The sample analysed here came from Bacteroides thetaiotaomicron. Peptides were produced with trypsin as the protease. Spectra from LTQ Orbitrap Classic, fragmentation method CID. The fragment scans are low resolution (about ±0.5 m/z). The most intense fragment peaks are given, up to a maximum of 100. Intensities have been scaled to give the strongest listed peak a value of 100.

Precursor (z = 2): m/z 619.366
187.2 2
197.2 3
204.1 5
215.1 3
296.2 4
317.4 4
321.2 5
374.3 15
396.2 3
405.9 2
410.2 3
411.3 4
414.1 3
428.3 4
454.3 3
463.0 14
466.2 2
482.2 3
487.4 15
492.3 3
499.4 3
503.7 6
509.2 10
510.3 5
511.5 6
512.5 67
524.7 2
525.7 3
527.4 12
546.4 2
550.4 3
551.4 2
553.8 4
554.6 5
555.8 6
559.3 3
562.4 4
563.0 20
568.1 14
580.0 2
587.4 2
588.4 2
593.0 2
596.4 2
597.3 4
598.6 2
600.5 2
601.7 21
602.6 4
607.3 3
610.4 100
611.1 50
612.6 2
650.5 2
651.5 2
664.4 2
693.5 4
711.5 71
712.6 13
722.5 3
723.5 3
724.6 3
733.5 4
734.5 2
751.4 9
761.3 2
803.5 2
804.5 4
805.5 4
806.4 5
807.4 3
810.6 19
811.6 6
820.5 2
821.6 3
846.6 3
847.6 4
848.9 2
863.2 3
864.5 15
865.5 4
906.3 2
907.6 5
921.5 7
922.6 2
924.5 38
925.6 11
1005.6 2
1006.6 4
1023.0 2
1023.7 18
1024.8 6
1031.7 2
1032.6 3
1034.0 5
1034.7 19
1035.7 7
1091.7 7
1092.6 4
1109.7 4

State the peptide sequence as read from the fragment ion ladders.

The neutral mass of the precursor (m/z 619.366, 2+) is 1236.717 Da.

y ions in order from the C-terminus, measured from water plus a proton (19.018):
y2 204.1: +185.1 = a mass that would fit A + N, or G + K/Q
y3 317.4: +113.3 = L/I
y4 374.3: +56.9 = G
y5 487.4: +113.1 = L/I
y7 711.5: +224.1 = a mass that would fit H + S
y8 810.6: +99.1 = V
y9 924.5: +113.9 = N
y10 1023.7: +99.2 = V
Last y ion to MH+: 214.0 = a mass that would fit D + V, or L/I + T

The b ions, taken from the N-terminus, build up from a proton (1.007):
b2 215.1: +214.1 = a mass that would fit D + V, or L/I + T
b4 428.3: +213.2 = a mass that would fit G + R, or N + V
b5 527.4: +99.1 = V
b7 751.4: +224.0 = a mass that would fit H + S
b8 864.5: +113.1 = L/I
b9 921.5: +57.0 = G
b10 1034.7: +113.2 = L/I
b11 1091.7: +57.0 = G
Delta mass, final b ion to full peptide (MH+ minus water): 128.0 = K/Q

These steps get as far as [214.1]VNV[224.0]LGLG(K/Q), leaving the gaps open. L is written for L/I.

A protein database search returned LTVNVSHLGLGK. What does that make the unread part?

The gap of 214.1 is LT, calculated 214.132.
The gap of 224.0 is SH, calculated 224.091.
The peptide's calculated mass is 1236.719 Da.

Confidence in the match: firm
Peaks accounted for:
204.1  y2
317.4  y3
374.3  y4
487.4  y5
711.5  y7
810.6  y8
924.5  y9
463.0  y9++
1023.7  y10
512.5  y10++
563.0  y11++
215.1  b2
428.3  b4
527.4  b5
751.4  b7
864.5  b8
921.5  b9
1034.7  b10
1091.7  b11
693.5  y7-H2O
907.6  y9-NH3
1005.6  y10-H2O
197.2  b2-H2O
296.2  b3-H2O
410.2  b4-H2O
411.3  b4-NH3
596.4  b6-H2O
733.5  b7-H2O
846.6  b8-H2O
499.4  a5
610.4  precursor-H2O++
712.6  y7 isotope
811.6  y8 isotope
865.5  b8 isotope
922.6  b9 isotope
925.6  y9 isotope
1024.8  y10 isotope
1035.7  b10 isotope
1092.6  b11 isotope